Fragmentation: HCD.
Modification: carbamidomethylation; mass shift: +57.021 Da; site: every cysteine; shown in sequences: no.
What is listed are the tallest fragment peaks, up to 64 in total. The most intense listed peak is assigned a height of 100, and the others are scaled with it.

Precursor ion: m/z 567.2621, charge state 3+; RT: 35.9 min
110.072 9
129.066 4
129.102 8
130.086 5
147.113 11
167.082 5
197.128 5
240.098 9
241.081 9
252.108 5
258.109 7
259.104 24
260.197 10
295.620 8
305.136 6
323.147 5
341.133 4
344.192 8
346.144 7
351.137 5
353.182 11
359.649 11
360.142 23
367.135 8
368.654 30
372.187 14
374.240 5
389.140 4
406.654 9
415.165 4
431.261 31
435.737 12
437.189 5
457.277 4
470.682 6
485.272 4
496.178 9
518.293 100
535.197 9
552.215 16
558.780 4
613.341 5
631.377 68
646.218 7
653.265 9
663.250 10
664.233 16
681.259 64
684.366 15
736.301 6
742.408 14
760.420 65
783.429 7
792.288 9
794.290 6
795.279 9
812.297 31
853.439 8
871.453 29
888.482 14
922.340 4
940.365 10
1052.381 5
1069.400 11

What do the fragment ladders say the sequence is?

The uncharged mass of the precursor at m/z 567.2621 (3+) is 1698.764 Da.

Start at 19.018 (water plus a proton) and follow the y series from the C-terminus:
y1 147.113: +128.095 = K
y2 260.197: +113.084 = L/I
y3 374.240: +114.043 = N
y4 431.261: +57.021 = G
y5 518.293: +87.032 = S
y6 631.377: +113.084 = L/I
y7 760.420: +129.043 = E
y8 888.482: +128.062 = Q
Subtracting the last y ion from MH+: 811.29 = an unread stretch

b ions, from the N-terminus, starting at a proton (1.007):
b(n) 323.147: +322.140 = an unread stretch
b(n) 437.189: +114.042 = N
b(n) 552.215: +115.026 = D
b(n) 681.259: +129.044 = E
b(n) 812.297: +131.038 = M
b(n) 940.365: +128.068 = Q
b(n) 1069.400: +129.035 = E

What the steps support is [322.140 Da]NDEMQELSGNLK; they leave the rest open. L stands for leucine or isoleucine, which have the same mass.

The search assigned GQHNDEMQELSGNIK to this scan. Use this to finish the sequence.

322.140 = GQH (calculated 322.139)
The peptide's calculated mass is 1698.763 Da.

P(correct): 0.98
Annotation: 147.11 (y1); 260.20 (y2); 374.24 (y3); 431.26 (y4); 518.29 (y5); 631.38 (y6); 760.42 (y7); 888.48 (y8); 323.15 (b3); 437.19 (b4); 552.22 (b5); 681.26 (b6); 341.13 (b6 2+); 812.30 (b7); 406.65 (b7 2+); 940.37 (b8); 470.68 (b8 2+); 1069.40 (b9); 129.10 (y1-H2O); 130.09 (y1-NH3); 742.41 (y7-H2O); 871.45 (y8-NH3); 435.74 (y8-H2O 2+); 305.14 (b3-H2O); 663.25 (b6-H2O); 664.23 (b6-NH3); 794.29 (b7-H2O); 795.28 (b7-NH3); 922.34 (b8-H2O); 1052.38 (b9-NH3); 653.27 (a6); 240.10 (int(QE-H2O)); 252.11 (int(HN)); 258.11 (int(QE)); 259.10 (int(SGN)); 367.14 (int(HND)); 372.19 (int(LSGN)); 496.18 (int(HNDE)); 110.07 (imm. H)